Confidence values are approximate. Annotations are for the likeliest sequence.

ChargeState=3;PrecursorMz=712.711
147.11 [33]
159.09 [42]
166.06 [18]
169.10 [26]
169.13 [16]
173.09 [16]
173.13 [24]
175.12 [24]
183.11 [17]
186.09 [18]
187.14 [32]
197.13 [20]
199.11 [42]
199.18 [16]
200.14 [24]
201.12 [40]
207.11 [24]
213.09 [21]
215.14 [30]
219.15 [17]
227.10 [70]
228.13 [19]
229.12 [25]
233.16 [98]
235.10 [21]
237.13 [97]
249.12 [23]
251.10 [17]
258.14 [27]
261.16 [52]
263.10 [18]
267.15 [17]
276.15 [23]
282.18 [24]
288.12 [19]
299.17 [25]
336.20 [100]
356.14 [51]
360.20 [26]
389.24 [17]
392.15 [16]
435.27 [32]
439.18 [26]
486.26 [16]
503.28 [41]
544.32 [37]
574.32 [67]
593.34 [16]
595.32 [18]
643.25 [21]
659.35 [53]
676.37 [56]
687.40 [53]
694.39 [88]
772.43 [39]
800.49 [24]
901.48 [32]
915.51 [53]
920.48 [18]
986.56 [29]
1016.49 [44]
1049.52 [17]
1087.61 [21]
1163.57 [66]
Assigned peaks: 336.20: b3 | 237.13: b2 | 694.39: b7 | 574.32: y5 | 676.37: b7-H2O | 687.40: y6 | 915.51: y8 | 356.14: internal-PEE | 503.28: y4 | 147.11: y1 | 435.27: b4 | 986.56: y9 | 258.14: y2-H2O | 299.17: internal-LAN | 800.49: y7 | 276.15: y2 | 288.12: internal-TAD | 920.48: b9 | 1049.52: b10 | 389.24: y3 | 593.34: b6
Best candidate: VHVVTGTPEETADLLANLEK (firm)
Modified residues: none | Monoisotopic mass: 2135.1110 Da | Explained intensity: 41% | Species: Danio rerio | Precursor neutral mass: 2135.111 Da

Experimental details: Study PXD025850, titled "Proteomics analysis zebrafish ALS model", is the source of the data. The sample material stems from Danio rerio. Proteomics of 6 day old zebrafish larvae comparing a stable C9orf72 knockdown line (C9-miR, synthetic miRNA) with wild-type siblings. The study asks how reduced C9orf72 function alters the larval proteome in an ALS/FTD model. Digestion enzyme: trypsin. Acquisition instrument: Q Exactive.